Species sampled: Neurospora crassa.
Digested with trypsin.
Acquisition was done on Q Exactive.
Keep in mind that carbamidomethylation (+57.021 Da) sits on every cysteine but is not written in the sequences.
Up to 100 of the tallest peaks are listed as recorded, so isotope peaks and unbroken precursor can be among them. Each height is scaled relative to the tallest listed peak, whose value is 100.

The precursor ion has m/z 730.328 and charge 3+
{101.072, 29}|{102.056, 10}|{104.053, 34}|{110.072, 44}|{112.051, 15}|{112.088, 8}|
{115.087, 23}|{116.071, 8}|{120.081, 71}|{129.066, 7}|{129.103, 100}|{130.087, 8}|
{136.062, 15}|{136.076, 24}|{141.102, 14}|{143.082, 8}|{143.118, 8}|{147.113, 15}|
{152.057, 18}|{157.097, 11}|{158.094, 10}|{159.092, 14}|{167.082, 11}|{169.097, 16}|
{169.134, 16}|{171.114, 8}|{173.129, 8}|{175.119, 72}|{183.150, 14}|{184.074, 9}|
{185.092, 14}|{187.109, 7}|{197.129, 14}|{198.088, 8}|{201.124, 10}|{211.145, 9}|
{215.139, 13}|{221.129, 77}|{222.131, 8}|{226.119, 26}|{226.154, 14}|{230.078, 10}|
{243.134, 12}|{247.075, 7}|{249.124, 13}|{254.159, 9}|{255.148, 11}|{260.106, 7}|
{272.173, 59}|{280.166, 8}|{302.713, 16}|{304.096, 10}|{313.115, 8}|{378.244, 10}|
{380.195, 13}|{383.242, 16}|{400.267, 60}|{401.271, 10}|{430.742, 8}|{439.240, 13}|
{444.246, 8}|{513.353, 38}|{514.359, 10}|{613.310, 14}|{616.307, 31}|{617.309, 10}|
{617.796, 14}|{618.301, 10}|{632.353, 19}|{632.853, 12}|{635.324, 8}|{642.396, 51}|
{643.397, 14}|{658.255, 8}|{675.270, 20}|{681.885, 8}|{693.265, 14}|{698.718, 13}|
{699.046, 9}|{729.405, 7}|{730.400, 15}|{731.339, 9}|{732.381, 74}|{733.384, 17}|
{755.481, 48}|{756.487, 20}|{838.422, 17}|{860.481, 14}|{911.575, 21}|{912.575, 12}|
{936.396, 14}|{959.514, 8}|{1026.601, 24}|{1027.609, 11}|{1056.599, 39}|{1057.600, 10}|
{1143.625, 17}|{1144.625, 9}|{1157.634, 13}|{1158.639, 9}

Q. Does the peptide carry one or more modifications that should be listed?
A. Yes. To report: phosphorylation on T3.

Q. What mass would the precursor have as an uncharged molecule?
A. Mass (neutral) 2187.962 Da, computed as (m/z − 1.00728) × 3.

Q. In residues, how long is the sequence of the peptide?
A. Residue count: 18.

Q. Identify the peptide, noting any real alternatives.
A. TFT(ph)NDNMQMDGVIEIPKR (0.95)

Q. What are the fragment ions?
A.
- a2, 221.129
- y1, 175.119
- immonium F, 120.081
- y3, 400.267
- y5, 642.396
- y6, 755.481
- y4, 513.353
- immonium M, 104.053
- immonium Q, 101.072
- y9, 1026.601
- y8, 911.575
- y6 13C, 756.487
- b6-H3PO4, 675.270
- y3-NH3, 383.242
- y5 13C, 643.397
- b2, 249.124
- y10, 1157.634
- y8 13C, 912.575
- y9 13C, 1027.609
- y4 13C, 514.359
- y6 2+, 378.244
- immonium E, 102.056
- y1-NH3, 158.094
- internal-MDG, 304.096
- y3 13C, 401.271
- y10 13C, 1158.639
- a2 13C, 222.131
- immonium R-NH3, 112.088